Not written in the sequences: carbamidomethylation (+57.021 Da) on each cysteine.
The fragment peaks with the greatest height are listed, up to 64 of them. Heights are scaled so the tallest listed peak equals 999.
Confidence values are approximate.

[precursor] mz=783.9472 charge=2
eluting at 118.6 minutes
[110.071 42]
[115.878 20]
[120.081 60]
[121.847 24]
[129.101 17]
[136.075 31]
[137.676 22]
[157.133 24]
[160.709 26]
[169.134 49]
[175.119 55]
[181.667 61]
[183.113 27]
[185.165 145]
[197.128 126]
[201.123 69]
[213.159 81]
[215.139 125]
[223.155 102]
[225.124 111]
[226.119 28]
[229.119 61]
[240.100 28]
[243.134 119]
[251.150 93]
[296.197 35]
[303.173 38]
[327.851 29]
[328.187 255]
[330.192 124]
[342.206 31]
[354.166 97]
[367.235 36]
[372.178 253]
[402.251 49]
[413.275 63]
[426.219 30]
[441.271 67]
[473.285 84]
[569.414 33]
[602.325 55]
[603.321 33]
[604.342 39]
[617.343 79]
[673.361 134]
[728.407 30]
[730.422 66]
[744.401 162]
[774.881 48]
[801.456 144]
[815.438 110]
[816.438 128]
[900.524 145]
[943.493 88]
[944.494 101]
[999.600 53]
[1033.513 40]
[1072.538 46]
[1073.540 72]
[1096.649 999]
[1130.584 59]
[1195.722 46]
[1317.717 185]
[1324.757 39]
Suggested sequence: ELEVPVVAISQLNR
Match confidence: 0.99
Modifications: none | Monoisotopic mass: 1565.8777 Da | Intensity explained: 50% | Backbone bonds with an ion: 10 of 13 | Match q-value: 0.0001 | Taxon: Mycobacterium tuberculosis | Order not fixed by the main ion series: E1-L2, S10-Q11, L12-N13
Fragment ions: 1096.65 (y(10)) | 372.18 (b(3)) | 900.52 (y(8)) | 801.46 (y(7)) | 197.13 (VP internal) | 215.14 (a(2)) | 243.13 (b(2)) | 225.12 (b(2)-H2O) | 354.17 (b(3)-H2O) | 617.34 (y(5)) | 201.12 (IS internal) | 730.42 (y(6)) | 229.12 (EV internal) | 175.12 (y(1)) | 999.60 (y(9)) | 402.25 (y(3)) | 169.13 (VP-CO internal) | 1195.72 (y(11)) | 1324.76 (y(12)) | 367.24 (PVVA internal) | 296.20 (VPV internal) | 342.21 (LEV internal) | 183.11 (IS-H2O internal)

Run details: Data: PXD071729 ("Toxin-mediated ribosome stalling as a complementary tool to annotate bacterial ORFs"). The sample was taken from Mycobacterium tuberculosis H37Rv. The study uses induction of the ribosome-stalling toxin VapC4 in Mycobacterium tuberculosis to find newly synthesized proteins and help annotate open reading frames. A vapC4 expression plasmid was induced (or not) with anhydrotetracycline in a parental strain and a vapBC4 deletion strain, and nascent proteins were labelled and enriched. The sample was digested using trypsin. Acquisition was done on Orbitrap Eclipse.